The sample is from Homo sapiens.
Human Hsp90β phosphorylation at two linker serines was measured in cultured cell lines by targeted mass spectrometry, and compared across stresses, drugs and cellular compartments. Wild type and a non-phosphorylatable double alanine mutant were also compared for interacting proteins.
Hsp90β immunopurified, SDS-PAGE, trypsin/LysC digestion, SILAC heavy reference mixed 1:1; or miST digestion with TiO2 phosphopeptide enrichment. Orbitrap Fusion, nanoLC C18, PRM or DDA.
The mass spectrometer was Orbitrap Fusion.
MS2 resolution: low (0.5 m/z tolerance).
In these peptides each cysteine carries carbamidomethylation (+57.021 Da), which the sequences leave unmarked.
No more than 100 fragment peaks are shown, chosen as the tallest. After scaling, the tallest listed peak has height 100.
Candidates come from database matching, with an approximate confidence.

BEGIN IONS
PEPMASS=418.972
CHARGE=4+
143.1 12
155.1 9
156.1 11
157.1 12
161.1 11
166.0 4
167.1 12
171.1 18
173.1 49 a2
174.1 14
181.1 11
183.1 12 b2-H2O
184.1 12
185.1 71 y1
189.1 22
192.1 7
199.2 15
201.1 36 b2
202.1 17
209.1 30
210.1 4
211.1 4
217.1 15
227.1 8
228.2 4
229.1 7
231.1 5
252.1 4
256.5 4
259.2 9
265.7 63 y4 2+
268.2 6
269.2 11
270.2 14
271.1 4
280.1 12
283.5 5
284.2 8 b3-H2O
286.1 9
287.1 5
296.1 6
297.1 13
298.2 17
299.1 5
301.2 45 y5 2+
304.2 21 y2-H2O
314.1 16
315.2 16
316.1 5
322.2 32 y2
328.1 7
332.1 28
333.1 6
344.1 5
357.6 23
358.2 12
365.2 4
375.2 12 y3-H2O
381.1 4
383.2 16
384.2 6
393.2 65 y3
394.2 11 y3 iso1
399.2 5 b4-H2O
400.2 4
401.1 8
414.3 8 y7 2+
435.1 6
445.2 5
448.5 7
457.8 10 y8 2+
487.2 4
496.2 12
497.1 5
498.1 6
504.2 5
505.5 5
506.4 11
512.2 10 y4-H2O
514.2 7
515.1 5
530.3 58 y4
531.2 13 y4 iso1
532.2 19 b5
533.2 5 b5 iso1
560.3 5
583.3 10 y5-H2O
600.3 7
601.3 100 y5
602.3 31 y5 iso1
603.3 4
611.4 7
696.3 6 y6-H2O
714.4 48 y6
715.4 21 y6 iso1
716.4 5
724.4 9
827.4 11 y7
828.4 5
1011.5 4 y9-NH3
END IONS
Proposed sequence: LSTDDLNSLIAHAHR(+10) (confident, 99%)
PTMs: a heavy SILAC label on R15
Intensity explained: 54%
From protein: MICOS complex subunit MIC60 (IMMT, Q16891)
Residues: 396-410
Species: Homo sapiens
Residues whose order the peaks leave open: L1-S2, T3-D5, L6-N7